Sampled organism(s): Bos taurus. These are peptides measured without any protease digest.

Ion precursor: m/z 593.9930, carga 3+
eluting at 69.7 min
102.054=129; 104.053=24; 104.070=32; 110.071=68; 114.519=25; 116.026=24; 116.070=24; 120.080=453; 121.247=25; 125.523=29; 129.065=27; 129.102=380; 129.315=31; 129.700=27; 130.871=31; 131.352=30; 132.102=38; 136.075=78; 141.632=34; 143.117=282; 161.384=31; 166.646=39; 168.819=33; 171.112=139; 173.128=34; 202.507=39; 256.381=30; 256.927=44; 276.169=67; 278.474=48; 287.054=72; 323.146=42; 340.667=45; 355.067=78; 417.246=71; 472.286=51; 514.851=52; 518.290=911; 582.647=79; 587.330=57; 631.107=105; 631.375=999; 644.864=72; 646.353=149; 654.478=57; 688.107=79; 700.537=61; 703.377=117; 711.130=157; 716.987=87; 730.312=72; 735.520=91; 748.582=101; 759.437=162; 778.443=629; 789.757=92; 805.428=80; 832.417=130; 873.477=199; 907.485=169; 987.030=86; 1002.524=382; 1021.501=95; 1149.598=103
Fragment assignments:
132.102 y1
417.246 y3
518.290 y4
631.375 y5
778.443 y6
907.485 y7
805.428 y13++
171.112 b2
646.353 b6
759.437 b7
873.477 b8
1002.524 b9
1149.598 b10
143.117 a2
276.169 internal FK
102.054 immonium E
120.080 immonium F
Top hit: GIFKAELNEFLTREL - 0.99
Mods: none
Chemical formula: C82H130N20O24
Mass error: +0.3 ppm
Intensity explained: 62%
Bonds covered: 9 of 14
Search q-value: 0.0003
Observed mass: 1778.957 Da